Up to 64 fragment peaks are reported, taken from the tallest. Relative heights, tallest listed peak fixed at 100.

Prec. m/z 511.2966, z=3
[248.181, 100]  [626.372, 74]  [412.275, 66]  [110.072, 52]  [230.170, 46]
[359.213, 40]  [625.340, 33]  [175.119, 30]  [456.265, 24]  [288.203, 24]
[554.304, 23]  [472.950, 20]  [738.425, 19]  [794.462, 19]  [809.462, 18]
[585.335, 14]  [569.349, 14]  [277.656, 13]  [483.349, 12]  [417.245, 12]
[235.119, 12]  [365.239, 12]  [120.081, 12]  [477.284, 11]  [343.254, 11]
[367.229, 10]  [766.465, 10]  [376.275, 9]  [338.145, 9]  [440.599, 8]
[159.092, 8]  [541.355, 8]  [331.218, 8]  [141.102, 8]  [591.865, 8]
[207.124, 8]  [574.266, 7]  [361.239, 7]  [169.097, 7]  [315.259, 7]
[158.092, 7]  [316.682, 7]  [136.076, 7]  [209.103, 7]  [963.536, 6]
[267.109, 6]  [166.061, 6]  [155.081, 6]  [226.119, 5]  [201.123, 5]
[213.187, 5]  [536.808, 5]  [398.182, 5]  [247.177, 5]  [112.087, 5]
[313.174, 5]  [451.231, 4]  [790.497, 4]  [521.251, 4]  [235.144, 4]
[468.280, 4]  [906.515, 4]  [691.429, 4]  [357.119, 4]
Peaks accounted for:
175.119 y1 +R
288.203 y2 +I
417.245 y3 +E
554.304 y4 +H
277.656 y4²⁺
625.340 y5 +A
313.174 y5²⁺
738.425 y6 +L
809.462 y7 +A
906.515 y8 +P
963.536 y9 +G
359.213 b1 +[TMT6plex]-E
456.265 b2 +P
569.349 b3 +L
626.372 b4 +G
794.462 b6 +PA
158.092 y1-NH3
331.218 a1
541.355 a3
766.465 a6
141.102 internal PA-CO
155.081 internal GP
169.097 internal PA
209.103 internal AH
226.119 internal GPA
267.109 internal HE
338.145 internal AHE
451.231 internal LAHE
110.072 imm H
112.087 imm R-NH3
230.170 tag ion
Possible peptides: {"[TMT6plex]-EPLGPALAHEIR": 0.99}
Modified residues: a TMT 6/10/11-plex tag on the N-terminus; Explained intensity: 57%; Protein: Methanethiol oxidase (SELENBP1, F7CI32); Location: 564-575; Stretches of unproven order: none

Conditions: The sample was prepared from Equus caballus. Experimental condition: strain: Warmblood; material: gluteus medius muscle; mixed groups: myofibrillar myopathy and control horses in one TMT10 set; extract: RIPA buffer protein extract, tryptic peptides. Digest: trypsin. MS used: Q Exactive HF.